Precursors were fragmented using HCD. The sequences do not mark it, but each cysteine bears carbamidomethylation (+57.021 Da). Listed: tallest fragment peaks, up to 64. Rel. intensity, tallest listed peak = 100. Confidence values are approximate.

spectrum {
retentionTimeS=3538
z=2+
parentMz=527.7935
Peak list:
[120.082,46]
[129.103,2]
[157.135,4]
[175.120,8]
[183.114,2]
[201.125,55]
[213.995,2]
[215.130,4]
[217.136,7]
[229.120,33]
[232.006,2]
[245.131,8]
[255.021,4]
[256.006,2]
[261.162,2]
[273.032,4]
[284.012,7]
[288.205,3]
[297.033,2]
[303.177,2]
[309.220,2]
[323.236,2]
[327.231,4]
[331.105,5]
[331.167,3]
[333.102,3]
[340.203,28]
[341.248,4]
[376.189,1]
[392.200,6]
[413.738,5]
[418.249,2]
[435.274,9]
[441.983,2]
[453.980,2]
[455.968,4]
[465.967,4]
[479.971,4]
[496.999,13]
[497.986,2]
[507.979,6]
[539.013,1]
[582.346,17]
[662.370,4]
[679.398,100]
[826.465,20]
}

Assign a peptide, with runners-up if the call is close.
DLFPFFLR 0.99

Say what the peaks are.
120.082,immonium F
175.120,y1
201.125,a2
217.136,int. FP-CO
229.120,b2
245.131,int. FP
261.162,int. LF
288.205,y2
340.203,y5++
376.189,b3
392.200,int. FPF
413.738,y6++
418.249,y3-NH3
435.274,y3
582.346,y4
662.370,y5-NH3
679.398,y5
826.465,y6

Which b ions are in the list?
b2 and b3.

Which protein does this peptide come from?
ATP-dependent RNA helicase SUPV3L1, mitochondrial (SUPV3L1, Q8IYB8), residues 157 to 164.

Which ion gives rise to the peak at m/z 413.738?
The ion observed at m/z 413.738 is y6++. It represents the last 6 residues (FPFFLR), charge 2+.